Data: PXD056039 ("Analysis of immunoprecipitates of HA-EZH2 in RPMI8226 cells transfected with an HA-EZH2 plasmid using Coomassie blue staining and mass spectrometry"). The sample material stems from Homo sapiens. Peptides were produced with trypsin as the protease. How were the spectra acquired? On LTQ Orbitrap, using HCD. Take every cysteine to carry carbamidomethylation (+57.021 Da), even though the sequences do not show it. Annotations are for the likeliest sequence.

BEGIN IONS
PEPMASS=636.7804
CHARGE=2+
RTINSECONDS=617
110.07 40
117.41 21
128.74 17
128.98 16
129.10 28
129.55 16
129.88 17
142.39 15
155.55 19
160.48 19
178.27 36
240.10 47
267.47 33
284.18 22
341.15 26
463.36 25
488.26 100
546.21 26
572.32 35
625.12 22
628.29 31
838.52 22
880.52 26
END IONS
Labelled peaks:
129.10 y1-H2O
240.10 b2
341.15 b3
488.26 y4
Peptide candidates:
1) [-17.0265]-QQTTDNNPPM[+15.9949]K, probability 0.90
Monoisotopic mass: 1271.5452 Da
Intensity explained: 30%
Cleavages seen: 3 of 10
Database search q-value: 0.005
Source protein: E3 ubiquitin-protein transferase RMND5A (RMND5A, Q9H871)
Location: 341-351
Protein's organism: Homo sapiens
Residues the ladder does not order: Q1-Q2, T4-N7, P8-K11